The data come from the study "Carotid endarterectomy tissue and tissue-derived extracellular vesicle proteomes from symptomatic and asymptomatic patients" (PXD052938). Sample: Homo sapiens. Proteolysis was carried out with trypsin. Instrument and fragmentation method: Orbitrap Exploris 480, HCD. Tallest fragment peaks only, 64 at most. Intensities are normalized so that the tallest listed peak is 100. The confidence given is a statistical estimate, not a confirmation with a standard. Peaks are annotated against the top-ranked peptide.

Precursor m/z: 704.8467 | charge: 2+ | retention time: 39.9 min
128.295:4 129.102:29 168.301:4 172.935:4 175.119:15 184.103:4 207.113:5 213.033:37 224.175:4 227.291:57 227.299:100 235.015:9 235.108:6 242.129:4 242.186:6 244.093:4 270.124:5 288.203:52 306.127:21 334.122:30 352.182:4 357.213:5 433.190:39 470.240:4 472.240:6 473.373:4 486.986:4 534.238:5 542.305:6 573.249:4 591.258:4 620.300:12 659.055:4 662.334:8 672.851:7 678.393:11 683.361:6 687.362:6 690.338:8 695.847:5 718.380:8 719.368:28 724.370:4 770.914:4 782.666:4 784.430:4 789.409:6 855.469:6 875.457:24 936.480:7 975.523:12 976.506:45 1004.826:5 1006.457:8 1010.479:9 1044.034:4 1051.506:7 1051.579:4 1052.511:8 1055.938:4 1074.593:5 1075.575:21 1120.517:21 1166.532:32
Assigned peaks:
mz,ion
976.506,y10
433.190,b3
334.122,b2
719.368,y7
875.457,y9
306.127,a2
1075.575,y11
175.119,y1
620.300,y6
672.851,parent-CH4SO++
534.238,b4
695.847,parent-H2O++
270.124,b2-CH4SO
357.213,internal VTGV
470.240,b4-CH4SO
573.249,b5-H2O
591.258,b5
Match: M(+15.99)WVTGVVTQ(+0.98)GASR - more likely than not / MW(+15.99)VTGVVTQ(+0.98)GASR - less likely